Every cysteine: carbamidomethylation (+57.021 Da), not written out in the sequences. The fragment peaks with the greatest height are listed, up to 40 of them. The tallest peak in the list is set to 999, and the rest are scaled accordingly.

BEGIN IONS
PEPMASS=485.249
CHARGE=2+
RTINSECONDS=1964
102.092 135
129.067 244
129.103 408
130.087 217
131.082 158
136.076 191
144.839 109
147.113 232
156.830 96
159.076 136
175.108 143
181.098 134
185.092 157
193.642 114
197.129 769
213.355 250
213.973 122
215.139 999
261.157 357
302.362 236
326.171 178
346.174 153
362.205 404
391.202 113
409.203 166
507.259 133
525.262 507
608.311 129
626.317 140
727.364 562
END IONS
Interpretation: EITTYTNK (0.99)
Mods: none
Elemental formula: C42H68N10O16
Explained intensity: 51%
Backbone bonds with an ion: 5 of 7
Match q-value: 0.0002
Protein match: Ribosome-releasing factor 2, mitochondrial (MEF2, P39677)
Protein's organism: Saccharomyces cerevisiae
Precursor neutral mass: 968.483 Da
Fragment ions: {"129.103": "y(1)-H2O", "130.087": "y(1)-NH3", "136.076": "imm(Y)", "147.113": "y(1)", "215.139": "a(2)", "261.157": "y(2)", "326.171": "b(3)-H2O", "362.205": "y(3)", "507.259": "y(4)-H2O", "608.311": "y(5)-H2O", "626.317": "y(5)", "727.364": "y(6)"}

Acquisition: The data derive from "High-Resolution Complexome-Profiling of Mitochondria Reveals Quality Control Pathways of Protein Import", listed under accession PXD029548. Taxonomy: Saccharomyces cerevisiae. Mitochondria (1 mg) isolated by differential centrifugation, solubilised in 1% digitonin, separated by blue native gradient PAGE, cryo-sliced (300 µm); slices digested and analysed by LC-MS/MS on an Orbitrap Exploris 480. Recorded for this sample: material: isolated mitochondria; extract: digitonin-solubilised protein complexes, blue native gel slice; fraction: gel slice 113. The proteins had been digested by trypsin. Source instrument: Orbitrap Exploris 480.